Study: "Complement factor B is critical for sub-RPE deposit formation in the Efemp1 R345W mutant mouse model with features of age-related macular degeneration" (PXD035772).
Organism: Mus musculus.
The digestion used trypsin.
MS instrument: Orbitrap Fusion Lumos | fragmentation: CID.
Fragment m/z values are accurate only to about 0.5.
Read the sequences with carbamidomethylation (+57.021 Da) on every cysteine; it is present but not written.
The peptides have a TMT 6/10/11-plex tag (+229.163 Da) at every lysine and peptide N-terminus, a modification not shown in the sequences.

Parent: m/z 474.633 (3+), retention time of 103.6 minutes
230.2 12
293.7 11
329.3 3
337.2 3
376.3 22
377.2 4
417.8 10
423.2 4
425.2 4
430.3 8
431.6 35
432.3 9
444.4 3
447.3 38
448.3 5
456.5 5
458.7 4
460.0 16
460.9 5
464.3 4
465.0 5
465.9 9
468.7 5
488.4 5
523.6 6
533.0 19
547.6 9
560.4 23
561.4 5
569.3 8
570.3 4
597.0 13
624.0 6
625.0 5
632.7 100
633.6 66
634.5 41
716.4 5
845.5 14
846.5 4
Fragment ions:
* 293.7 = b3^2
* 329.3 = b1
* 376.3 = y1
* 377.2 = y1 M+1
* 431.6 = b5^2
* 447.3 = y2
* 448.3 = y2 M+1
* 547.6 = y7^2
* 560.4 = y3
* 561.4 = y3 M+1
* 569.3 = b3-17
* 570.3 = b3-17 M+1
* 716.4 = b4-17
* 845.5 = b5-17
* 846.5 = b5-17 M+1
Candidate sequences: {"VTRFEIAK": "99%"}
Modified residues: only the fixed ones
Calculated monoisotopic mass: 1420.8808 Da
Matched intensity: 34%
Cleavages seen: 5 of 7
From protein: Titin (Ttn, A2ASS6)
Location: 25766-25773
Species: Mus musculus
Precursor neutral mass: 1420.877 Da
Order not fixed by the main ion series: T2-R3, F4-E5